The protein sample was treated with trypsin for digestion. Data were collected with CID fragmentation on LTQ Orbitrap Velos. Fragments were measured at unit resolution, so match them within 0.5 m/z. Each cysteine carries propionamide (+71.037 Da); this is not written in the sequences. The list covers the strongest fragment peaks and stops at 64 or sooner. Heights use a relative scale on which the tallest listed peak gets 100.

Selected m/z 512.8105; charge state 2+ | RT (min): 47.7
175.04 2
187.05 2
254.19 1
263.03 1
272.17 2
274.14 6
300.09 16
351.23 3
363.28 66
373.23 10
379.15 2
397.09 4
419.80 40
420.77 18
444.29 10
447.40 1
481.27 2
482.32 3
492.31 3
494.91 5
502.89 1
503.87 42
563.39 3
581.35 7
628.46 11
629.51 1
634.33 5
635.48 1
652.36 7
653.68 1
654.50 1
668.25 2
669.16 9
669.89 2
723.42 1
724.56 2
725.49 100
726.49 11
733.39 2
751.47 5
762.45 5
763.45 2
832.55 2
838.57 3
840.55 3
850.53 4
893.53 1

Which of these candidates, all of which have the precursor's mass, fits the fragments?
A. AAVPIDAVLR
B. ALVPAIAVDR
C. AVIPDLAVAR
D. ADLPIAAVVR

D. Matches (b and y ions) = 2 for A, 4 for B, 2 for C and 16 for D.

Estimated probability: 99%
Labelled peaks: 725.49 is y7, 363.28 is y7^2, 503.87 is precursor-H2O^2, 419.80 is y8^2, 300.09 is b3, 726.49 is y7 isotope, 628.46 is y6, 444.29 is y4, 373.23 is y3, 581.35 is b6, 652.36 is b7, 274.14 is y2, 634.33 is b7-H2O, 751.47 is b8, 850.53 is b9, 397.09 is b4, 838.57 is y8, 563.39 is b6-H2O, 482.32 is a5, 492.31 is b5-H2O, 379.15 is b4-H2O, 272.17 is a3, 175.04 is y1, 832.55 is b9-H2O, 629.51 is y6 isotope, 635.48 is b7-H2O isotope